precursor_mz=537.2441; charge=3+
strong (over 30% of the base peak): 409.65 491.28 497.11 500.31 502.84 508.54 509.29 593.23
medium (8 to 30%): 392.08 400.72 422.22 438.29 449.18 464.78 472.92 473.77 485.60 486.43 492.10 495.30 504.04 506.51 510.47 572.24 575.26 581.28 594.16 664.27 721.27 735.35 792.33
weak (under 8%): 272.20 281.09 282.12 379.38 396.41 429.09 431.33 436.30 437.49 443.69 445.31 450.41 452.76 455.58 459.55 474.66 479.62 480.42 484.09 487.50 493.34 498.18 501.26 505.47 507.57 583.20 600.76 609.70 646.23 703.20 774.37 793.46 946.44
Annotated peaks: 593.23 (y(6)); 409.65 (y(9)(2+)); 500.31 (b(12)-H2O(2+)); 473.77 (b(11)(2+)); 449.18 (y(4)); 792.33 (b(9)); 464.78 (b(11)-H2O(2+)); 575.26 (y(6)-H2O); 581.28 (b(14)(2+)); 400.72 (y(9)-H2O(2+)); 594.16 (y(6) 13C); 572.24 (b(14)-H2O(2+)); 664.27 (y(7)); 721.27 (y(8)); 438.29 (y(10)(2+)); 392.08 (y(3)); 735.35 (b(8)); 445.31 (b(10)(2+)); 774.37 (b(9)-H2O); 946.44 (b(11)); 793.46 (b(9) 13C); 646.23 (y(7)-H2O)
Rank 1: LGPHEGGSGPGAGSGGC[Carbamidomethyl]R
Posterior probability: 90%
Modified residues: carbamidomethylation on C17; Precursor mass error: +2.6 ppm; Bond coverage: 7 of 17; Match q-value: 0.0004; Neutral mass: 1608.710 Da; Order not shown by the fragments: L1-S8, G13-S14, G16-R18

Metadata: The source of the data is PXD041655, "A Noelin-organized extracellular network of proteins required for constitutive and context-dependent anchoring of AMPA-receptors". The study covers Mus musculus and Rattus norvegicus. The sample: method: Orbitrap Elite, nanoLC-MS/MS, CID top-10, positive; genotype: Noelin-1 knockout; treatment: affinity purification with anti-Noelin-1 antibody (commercial). The protease here was trypsin. For these spectra the fragmentation method was CID. Low-resolution MS/MS; allow 0.5 m/z on fragment masses.